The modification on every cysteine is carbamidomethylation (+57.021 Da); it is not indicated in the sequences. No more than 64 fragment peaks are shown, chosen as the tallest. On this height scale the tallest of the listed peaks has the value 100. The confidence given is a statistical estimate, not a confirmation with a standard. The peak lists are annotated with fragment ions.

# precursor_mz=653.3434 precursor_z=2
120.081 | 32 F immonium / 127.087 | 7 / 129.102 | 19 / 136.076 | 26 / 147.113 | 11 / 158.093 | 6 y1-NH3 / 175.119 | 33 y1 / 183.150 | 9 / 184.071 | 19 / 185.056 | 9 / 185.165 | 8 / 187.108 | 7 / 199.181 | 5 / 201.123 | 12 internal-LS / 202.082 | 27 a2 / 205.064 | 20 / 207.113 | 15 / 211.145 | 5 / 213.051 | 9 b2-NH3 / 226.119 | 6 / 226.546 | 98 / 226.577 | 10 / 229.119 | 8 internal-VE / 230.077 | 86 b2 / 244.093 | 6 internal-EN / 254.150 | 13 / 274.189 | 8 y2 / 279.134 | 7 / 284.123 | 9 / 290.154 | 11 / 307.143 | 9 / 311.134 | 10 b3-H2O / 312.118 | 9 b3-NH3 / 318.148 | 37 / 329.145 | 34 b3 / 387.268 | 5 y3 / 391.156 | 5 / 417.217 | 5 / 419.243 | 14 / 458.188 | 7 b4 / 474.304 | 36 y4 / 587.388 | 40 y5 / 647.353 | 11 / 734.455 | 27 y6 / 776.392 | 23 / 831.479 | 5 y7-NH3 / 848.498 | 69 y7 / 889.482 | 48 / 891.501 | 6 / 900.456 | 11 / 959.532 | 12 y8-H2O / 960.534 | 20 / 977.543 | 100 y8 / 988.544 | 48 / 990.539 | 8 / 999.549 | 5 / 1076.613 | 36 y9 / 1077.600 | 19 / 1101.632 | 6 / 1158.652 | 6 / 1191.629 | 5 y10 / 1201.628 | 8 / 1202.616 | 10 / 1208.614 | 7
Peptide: NDVENFLSLVR - 99%
Modified residues: none | Molecular formula: C57H92N16O19 | Monoisotopic mass: 1304.6725 Da | Bond coverage: 10 of 10 | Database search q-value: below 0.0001 | Protein's organism: Fervidobacterium pennivorans | Neutral mass: 1304.672 Da | Order taken from the database: none

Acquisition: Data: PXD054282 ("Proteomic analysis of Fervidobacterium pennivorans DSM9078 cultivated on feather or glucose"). Organism: Fervidobacterium pennivorans DSM 9078. Sample conditions: strain: DSM 9078; genome: CP003260. The digest was prepared with trypsin. The data come from Orbitrap Exploris 480.